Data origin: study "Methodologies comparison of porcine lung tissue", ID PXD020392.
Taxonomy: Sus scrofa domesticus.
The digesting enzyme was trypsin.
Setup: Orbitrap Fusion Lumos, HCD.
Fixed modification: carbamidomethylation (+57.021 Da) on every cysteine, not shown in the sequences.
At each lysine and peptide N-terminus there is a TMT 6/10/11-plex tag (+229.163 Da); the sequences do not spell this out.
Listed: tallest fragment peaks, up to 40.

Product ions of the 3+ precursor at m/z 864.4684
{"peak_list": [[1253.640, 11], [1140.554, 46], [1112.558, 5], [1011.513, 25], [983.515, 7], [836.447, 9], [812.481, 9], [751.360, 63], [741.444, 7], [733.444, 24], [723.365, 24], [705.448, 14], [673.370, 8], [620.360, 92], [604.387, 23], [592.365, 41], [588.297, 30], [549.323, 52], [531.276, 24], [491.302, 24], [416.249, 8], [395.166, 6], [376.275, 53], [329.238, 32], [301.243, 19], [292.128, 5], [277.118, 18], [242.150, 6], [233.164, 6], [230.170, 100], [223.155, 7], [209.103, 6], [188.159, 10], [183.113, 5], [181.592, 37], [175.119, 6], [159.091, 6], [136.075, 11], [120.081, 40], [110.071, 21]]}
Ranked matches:
1. WDGYLFELLQVADAHLDK, 99%
Mass error: -0.1 ppm
Intensity explained: 61%
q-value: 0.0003
Observed mass: 2590.383 Da
Assignments:
- Imm-H, 110.07
- Imm-F, 120.08
- Imm-Y, 136.08
- Imm-W, 159.09
- AH internal, 209.10
- whole tag, 230.17
- LQ internal, 242.15
- FE internal, 277.12
- y1, 376.28
- ADAH internal, 395.17
- b1, 416.25
- y2, 491.30
- b2, 531.28
- b3, 588.30
- y3, 604.39
- a4, 723.37
- y4, 741.44
- b4, 751.36
- y5, 812.48
- a6, 983.52
- b6, 1011.51
- a7, 1112.56
- b7, 1140.55
- b8, 1253.64